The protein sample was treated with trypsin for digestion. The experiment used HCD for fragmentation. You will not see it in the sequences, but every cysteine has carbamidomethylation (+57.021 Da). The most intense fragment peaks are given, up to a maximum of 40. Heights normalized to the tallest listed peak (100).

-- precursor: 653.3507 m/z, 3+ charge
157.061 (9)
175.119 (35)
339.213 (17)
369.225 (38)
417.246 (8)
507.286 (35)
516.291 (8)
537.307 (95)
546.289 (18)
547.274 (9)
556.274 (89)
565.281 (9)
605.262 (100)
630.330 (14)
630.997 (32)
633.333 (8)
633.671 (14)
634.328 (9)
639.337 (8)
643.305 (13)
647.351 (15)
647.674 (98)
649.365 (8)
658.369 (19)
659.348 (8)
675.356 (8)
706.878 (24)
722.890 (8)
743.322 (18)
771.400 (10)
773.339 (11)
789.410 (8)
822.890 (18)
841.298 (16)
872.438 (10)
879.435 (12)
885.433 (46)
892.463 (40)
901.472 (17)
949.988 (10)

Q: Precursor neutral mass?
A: Result 1957.030 Da; calc: (m/z − 1.00728) × 3.

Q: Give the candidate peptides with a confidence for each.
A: RVEEELEKRKDEIER, secure

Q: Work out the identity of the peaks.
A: y1 at 175.119, y3 at 417.246, y8^2 at 537.307, y4 at 546.289, b5 at 643.305, parent-18^3 at 647.351, parent-17^3 at 647.674, b10^2 at 649.365, y10^2 at 658.369, b11^2 at 706.878, y11^2 at 722.890, b12^2 at 771.400, y6 at 789.410, b7 at 885.433, b14^2 at 892.463, y14^2 at 901.472

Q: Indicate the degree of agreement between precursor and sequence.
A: The m/z calculates to 653.3482, so the error is +3.8 ppm.

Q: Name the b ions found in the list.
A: b5, b7, b10, b11, b12 and b14.